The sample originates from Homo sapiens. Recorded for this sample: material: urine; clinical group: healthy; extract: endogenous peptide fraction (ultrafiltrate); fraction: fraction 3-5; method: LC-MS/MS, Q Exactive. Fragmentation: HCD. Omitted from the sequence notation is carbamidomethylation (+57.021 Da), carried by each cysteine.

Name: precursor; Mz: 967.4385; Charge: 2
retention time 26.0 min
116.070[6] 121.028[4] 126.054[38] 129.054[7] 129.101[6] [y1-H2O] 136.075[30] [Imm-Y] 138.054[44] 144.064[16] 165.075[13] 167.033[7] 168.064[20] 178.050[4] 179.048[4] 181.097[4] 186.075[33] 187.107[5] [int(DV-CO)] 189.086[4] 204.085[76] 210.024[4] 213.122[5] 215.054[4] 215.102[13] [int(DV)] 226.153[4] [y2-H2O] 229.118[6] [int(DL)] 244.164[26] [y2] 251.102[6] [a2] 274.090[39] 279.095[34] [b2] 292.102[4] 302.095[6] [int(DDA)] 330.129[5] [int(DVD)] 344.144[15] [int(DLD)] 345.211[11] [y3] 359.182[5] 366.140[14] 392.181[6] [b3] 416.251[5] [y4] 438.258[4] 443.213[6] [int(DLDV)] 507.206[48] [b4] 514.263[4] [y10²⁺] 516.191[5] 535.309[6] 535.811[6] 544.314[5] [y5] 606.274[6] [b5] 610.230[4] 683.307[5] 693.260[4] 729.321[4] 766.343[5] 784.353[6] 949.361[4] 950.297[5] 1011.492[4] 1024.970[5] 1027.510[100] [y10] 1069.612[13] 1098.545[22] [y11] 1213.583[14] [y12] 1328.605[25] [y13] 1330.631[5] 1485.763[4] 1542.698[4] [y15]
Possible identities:
1) YDLDVDDAPGNSQQATPK (prob. 99%)
Formula: C81H124N22O33 | Calculated monoisotopic mass: 1932.8701 Da | Error: -4.0 ppm | From protein: Glypican-3 (GPC3, P51654) | Protein positions: 528-545 | Taxon: Homo sapiens | Order taken from the database: Y1-D2, P9-Q13, P17-K18